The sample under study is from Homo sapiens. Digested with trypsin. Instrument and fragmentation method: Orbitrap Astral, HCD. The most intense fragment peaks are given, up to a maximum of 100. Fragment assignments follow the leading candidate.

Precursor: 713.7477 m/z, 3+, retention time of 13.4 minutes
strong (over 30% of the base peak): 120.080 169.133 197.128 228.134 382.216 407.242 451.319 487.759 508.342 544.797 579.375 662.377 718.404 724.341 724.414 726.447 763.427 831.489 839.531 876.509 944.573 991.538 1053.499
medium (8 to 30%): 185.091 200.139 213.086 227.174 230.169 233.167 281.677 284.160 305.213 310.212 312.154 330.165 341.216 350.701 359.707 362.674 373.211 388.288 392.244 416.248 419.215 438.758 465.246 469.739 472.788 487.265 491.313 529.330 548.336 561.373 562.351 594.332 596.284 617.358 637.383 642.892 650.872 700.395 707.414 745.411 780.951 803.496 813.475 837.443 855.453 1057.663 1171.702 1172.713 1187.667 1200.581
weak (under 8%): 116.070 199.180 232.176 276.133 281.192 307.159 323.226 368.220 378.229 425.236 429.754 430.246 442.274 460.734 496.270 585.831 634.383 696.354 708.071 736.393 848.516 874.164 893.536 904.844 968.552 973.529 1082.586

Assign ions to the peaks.
451.319 is y1; 508.342 is y2; 637.383 is y3; 724.414 is y4; 855.453 is y5; 1082.586 is y7; 617.358 is b4; 718.404 is b5; 831.489 is b6; 944.573 is b7; 1057.663 is b8; 1171.702 is b9; 491.313 is y2-NH3; 837.443 is y5-H2O; 700.395 is b5-H2O; 813.475 is b6-H2O; 803.496 is a6; 708.071 is precursor-NH3+++; 341.216 is int. IIN; 373.211 is int. TGTL; 305.213 is tag ion; 1172.713 is b9 iso1

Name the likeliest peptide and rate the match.
[TMTpro]-PGTGTLIINIMSEGK[TMTpro] - near certain

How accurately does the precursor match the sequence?
Theoretical m/z 713.7495; mass error -2.5 ppm.

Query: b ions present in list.
b4, b5, b6, b7, b8 and b9.

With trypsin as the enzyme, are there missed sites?
Missed cleavages: none.